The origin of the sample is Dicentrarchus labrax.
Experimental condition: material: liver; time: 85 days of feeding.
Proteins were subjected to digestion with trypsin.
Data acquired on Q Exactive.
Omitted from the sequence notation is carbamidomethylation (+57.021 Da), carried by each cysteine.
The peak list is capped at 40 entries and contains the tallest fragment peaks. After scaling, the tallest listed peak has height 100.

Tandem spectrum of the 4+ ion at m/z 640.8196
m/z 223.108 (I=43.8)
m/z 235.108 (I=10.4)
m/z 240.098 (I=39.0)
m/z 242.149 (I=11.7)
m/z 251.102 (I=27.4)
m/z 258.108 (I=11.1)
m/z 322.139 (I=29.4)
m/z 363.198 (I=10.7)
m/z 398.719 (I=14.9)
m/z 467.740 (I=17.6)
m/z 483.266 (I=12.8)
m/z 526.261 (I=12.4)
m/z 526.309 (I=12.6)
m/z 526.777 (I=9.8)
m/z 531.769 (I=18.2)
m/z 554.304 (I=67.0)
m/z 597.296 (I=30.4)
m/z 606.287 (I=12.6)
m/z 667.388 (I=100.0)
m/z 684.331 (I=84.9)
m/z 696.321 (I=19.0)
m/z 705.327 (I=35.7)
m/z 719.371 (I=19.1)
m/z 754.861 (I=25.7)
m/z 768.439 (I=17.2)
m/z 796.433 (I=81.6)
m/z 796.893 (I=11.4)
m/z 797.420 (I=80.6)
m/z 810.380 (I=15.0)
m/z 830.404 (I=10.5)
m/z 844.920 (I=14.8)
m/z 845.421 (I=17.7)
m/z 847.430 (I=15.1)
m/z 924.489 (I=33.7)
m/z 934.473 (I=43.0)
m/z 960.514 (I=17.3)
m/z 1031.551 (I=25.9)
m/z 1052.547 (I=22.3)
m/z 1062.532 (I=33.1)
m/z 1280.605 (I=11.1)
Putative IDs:
  RPQTALEQQVESMGAHLSAYTSR, secure
Mods: none
Elemental formula: C107H174N34O37S
Calculated monoisotopic mass: 2559.2500 Da
Mass error: -0.3 ppm
Matched intensity: 77%
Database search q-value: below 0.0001
Observed mass: 2559.249 Da
Order not fixed by the main ion series: R1-T4, S12-M13, G14-A15, T21-R23
Matched peaks: 363.20 is y3+ +TSR, 526.26 is y4+ +Y, 597.30 is y5+ +A, 684.33 is y6+ +S, 797.42 is y7+ +L, 934.47 is y8+ +H, 467.74 is y8++, 1062.53 is y10+ +GA, 531.77 is y10++, 1280.61 is y12+ +SM, 705.33 is y13++ +E, 754.86 is y14++ +V, 483.27 is b4+, 554.30 is b5+ +A, 667.39 is b6+ +L, 796.43 is b7+ +E, 398.72 is b7++, 924.49 is b8+ +Q, 1052.55 is b9+ +Q, 526.78 is b9++, 696.32 is y13-H2O++, 810.38 is y15-NH3++, 526.31 is a5+, 768.44 is a7+, 235.11 is int AY, 240.10 is int EQ-H2O, 258.11 is int EQ
Further peaks fit a co-eluting peptide: SYALQLSDWAK (2+, m/z 641.33): 251.10 is b2+, 322.14 is b3+, 606.29 is y5+, 719.37 is y6+, 847.43 is y7+, 960.51 is y8+, 1031.55 is y9+